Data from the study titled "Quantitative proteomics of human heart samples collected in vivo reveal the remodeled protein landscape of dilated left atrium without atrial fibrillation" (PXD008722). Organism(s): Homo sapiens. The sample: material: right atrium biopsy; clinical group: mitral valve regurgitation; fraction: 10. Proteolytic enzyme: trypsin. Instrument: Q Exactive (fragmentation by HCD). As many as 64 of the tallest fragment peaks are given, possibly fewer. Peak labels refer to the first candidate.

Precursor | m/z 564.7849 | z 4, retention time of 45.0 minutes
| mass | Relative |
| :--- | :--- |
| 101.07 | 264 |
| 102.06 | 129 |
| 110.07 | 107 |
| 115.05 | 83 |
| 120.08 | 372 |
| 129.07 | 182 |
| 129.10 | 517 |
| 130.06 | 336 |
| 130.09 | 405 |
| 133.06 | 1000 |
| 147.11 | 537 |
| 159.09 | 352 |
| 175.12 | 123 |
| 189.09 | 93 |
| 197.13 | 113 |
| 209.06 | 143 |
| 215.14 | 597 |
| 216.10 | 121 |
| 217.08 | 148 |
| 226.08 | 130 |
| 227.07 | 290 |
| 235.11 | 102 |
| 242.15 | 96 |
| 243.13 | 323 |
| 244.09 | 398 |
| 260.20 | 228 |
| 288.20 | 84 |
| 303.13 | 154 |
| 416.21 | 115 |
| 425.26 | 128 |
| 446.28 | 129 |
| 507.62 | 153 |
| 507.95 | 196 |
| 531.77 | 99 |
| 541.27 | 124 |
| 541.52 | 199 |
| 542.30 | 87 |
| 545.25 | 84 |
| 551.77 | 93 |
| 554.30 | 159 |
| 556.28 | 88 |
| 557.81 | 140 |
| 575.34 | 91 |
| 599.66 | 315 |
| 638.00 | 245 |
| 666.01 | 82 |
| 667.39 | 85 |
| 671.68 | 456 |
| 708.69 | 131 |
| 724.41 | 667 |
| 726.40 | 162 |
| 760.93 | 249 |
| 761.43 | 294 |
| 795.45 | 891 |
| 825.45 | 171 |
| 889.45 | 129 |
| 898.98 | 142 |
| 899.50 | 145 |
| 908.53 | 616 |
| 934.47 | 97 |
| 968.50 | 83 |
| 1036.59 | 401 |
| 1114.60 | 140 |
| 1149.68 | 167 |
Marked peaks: 147.11 is y1 +K, 260.20 is y2 +L, 446.28 is y3 +W, 889.45 is y6 +EQW, 1114.60 is y8 +PK, 557.81 is y8^2+, 760.93 is y11^2+ +HRI, 507.62 is y11^3+, 825.45 is y12^2+ +E, 898.98 is y13^2+ +F, 599.66 is y13^3+, 638.00 is y14^3+ +D, 671.68 is y15^3+ +T, 244.09 is b2 +DQ, 129.10 is y1-H2O, 130.09 is y1-NH3, 226.08 is b2-H2O, 227.07 is b2-NH3, 216.10 is a2, 101.07 is immonium Q, 102.06 is immonium E, 110.07 is immonium H, 120.08 is immonium F, 159.09 is immonium W, 507.95 is y11^3+ iso1, 761.43 is y11^2+ iso1
Best candidate: DQTDFEHRIPKEQWWLK (0.99)
PTMs: none | Chemical formula: C104H150N28O29 | Calculated monoisotopic mass: 2255.1124 Da | Precursor mass error: -0.8 ppm | Backbone bonds with an ion: 10 of 16 | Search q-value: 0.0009 | Protein match: ATP-dependent 6-phosphofructokinase, muscle type (PFKM, P08237) | Location: 728-744 | Organism: Homo sapiens | Residues the ladder does not order: D1-Q2, H7-I9, P10-K11, E12-W14
Apparently also in the isolation window: LESSQLQIAGLEHLR (3+, m/z 565.31): 175.12 is y1, 243.13 is b2, 288.20 is y2, 425.26 is y3, 545.25 is b5, 554.30 is y4, 667.39 is y5, 724.41 is y6, 795.45 is y7, 908.53 is y8, 1036.59 is y9, 1149.68 is y10